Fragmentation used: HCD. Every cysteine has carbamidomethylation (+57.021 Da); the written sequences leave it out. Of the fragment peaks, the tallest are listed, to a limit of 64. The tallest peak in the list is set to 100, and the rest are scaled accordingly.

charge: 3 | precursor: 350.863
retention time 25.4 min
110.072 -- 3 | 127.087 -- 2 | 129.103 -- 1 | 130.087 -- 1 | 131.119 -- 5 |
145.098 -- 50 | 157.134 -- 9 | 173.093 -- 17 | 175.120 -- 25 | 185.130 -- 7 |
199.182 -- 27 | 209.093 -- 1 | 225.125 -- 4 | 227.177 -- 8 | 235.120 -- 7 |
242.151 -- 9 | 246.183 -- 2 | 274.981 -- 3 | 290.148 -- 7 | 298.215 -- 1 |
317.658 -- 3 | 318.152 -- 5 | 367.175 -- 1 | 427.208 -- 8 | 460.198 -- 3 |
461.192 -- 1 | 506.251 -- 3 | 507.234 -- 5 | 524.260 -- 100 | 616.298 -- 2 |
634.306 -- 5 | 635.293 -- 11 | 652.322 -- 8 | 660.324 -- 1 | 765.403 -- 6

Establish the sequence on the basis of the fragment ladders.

The precursor at m/z 350.863, charge 3+, has a neutral mass of 1049.567 Da.

Start at 19.018 (water plus a proton) and follow the y series from the C-terminus:
y1 175.120: +156.102 = R
y2 290.148: +115.028 = D
y3 427.208: +137.060 = H
y4 524.260: +97.052 = P
y5 652.322: +128.062 = Q
y6 765.403: +113.081 = L/I
What is left from the last y ion to MH+: 285.17 = a gap that this step does not resolve

Putting the steps together: {285.17}LQPHDR. This is not a full sequence. Any L could be I.

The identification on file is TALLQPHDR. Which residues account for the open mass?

- TAL: calculated 285.169, observed 285.17
Its calculated mass is 1049.562 Da, and the precursor gives 1049.567.

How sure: very strong, 99%
Explained peaks:
* 175.120 = y1 +R
* 290.148 = y2 +D
* 427.208 = y3 +H
* 524.260 = y4 +P
* 652.322 = y5 +Q
* 765.403 = y6 +L
* 173.093 = b2 +TA
* 506.251 = y4-H2O
* 507.234 = y4-NH3
* 634.306 = y5-H2O
* 635.293 = y5-NH3
* 317.658 = y5-H2O++
* 318.152 = y5-NH3++
* 145.098 = a2
* 157.134 = internal AL-CO
* 185.130 = internal AL
* 199.182 = internal LL-CO
* 227.177 = internal LL
* 235.120 = internal PH
* 242.151 = internal LQ
* 298.215 = internal ALL
* 110.072 = imm H